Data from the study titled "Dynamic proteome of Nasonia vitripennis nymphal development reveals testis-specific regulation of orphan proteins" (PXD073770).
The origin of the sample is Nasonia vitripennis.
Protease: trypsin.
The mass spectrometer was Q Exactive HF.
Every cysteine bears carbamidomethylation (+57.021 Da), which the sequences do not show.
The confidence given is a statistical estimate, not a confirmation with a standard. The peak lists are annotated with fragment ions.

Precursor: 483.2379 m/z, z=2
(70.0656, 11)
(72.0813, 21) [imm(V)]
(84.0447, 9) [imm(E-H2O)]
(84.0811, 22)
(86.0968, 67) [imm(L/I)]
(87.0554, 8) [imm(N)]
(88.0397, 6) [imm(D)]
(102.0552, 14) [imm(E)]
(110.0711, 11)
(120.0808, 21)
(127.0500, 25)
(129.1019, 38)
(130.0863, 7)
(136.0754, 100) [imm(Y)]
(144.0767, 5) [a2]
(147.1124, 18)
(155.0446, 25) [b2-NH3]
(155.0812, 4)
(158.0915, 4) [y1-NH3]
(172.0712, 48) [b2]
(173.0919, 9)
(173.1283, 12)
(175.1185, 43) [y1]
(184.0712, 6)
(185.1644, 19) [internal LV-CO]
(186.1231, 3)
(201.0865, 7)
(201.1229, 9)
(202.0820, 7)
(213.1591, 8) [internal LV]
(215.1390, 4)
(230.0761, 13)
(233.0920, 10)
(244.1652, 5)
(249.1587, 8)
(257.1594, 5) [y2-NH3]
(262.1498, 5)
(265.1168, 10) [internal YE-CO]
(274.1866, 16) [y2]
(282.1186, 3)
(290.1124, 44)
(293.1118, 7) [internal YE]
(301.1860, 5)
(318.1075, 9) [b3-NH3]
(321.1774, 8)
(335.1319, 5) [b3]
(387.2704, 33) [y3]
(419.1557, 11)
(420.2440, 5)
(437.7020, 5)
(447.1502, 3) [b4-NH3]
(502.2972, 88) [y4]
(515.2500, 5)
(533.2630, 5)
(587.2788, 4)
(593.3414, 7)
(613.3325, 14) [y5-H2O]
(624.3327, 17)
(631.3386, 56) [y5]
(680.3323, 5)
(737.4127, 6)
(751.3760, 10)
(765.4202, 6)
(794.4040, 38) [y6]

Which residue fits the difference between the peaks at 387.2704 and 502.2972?
Here the gap is 115.0268, a match for aspartate (D) with its residue mass of 115.0269.

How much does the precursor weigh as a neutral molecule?
964.461 Da, found by subtracting 1.00728 from the m/z and multiplying the difference by 2.

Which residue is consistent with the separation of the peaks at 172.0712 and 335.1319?
Here the gap is 163.0607, a match for tyrosine (Y) with its residue mass of 163.0633.

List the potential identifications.
GNYEDLVR, probability 99%

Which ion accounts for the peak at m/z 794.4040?
Ion y6 is the peak at m/z 794.4040: the last 6 residues (YEDLVR), charge 1+.

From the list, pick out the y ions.
y1, y2, y3, y4, y5 and y6.

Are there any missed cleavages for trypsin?
There are none.

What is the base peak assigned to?
The peak at m/z 136.0754 is imm(Y): the immonium ion of tyrosine.